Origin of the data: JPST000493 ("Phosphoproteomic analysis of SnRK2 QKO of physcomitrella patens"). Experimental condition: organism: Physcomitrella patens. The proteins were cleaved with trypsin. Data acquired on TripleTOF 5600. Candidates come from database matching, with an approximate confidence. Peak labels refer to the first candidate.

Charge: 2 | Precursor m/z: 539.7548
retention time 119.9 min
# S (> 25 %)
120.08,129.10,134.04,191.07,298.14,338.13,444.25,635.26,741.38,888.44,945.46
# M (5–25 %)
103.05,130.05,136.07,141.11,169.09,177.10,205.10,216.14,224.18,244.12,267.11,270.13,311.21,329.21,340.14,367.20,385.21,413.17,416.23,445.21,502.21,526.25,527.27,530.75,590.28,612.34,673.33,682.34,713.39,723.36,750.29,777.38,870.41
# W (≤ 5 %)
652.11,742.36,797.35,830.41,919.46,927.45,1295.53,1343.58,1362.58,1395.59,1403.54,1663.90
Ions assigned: 134.04 [y(1)], 169.09 [b(2)-NH3], 191.07 [y(2)], 530.75 [p-H2O^2], 888.44 [b(8)], 927.45 [b(9)-H2O], 945.46 [b(9)]
Best candidate: KGDYIPVDGD
Confidence in the match: 0.90
Formula: C47H71N11O18; Precursor mass error: -2.6 ppm; Bond coverage: 2 of 9; Observed mass: 1077.495 Da; Residues the ladder does not order: K1-D8